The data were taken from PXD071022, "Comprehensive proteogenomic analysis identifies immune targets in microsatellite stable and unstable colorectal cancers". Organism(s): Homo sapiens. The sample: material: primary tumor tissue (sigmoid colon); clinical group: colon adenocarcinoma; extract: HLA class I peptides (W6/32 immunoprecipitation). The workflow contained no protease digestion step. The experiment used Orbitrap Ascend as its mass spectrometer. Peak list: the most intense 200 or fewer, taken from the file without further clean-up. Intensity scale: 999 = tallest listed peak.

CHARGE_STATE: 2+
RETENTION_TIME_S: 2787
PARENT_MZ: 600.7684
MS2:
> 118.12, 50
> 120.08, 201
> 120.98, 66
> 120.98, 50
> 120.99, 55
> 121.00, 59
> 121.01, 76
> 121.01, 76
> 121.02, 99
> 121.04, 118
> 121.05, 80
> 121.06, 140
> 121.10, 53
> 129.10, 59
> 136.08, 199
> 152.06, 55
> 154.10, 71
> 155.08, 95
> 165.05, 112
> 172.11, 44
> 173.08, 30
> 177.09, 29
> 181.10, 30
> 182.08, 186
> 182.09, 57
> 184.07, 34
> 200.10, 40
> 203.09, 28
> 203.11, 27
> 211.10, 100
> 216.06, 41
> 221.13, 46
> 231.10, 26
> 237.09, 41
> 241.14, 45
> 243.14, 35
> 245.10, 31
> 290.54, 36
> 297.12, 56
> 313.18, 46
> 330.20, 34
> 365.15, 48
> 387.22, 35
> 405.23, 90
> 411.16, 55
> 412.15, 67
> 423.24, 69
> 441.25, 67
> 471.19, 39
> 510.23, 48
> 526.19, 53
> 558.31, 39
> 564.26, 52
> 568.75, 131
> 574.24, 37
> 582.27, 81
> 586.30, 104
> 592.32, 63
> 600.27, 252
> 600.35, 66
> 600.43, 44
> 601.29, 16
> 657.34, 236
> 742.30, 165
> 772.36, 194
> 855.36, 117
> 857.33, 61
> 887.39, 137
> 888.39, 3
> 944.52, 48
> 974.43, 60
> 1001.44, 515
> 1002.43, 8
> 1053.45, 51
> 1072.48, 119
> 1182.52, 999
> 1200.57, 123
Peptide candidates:
- QANDDARTFY: 99%
PTMs: none; Molecular formula: C51H73N15O19; Calculated monoisotopic mass: 1199.5207 Da; Precursor mass error: +1.3 ppm; Matched intensity: 36%; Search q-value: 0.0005; Source protein: Trafficking protein particle complex subunit 5 (TRAPPC5, Q8IUR0); Organism: Homo sapiens; Measured neutral mass: 1199.522 Da; Order not fixed by the main ion series: R7-F9
Annotated peaks: 182.08 y1, 586.30 y4, 657.34 y5, 772.36 y6, 887.39 y7, 1001.44 y8, 1072.48 y9, 200.10 b2, 510.23 b9^2, 182.09 b2-H2O, 297.12 b3-NH3, 411.16 b4-H2O, 412.15 b4-NH3, 526.19 b5-H2O, 855.36 b8-NH3, 172.11 a2, 387.22 int. RTF-H2O, 405.23 int. RTF, 120.08 Imm-F, 136.08 Imm-Y, 888.39 y7+i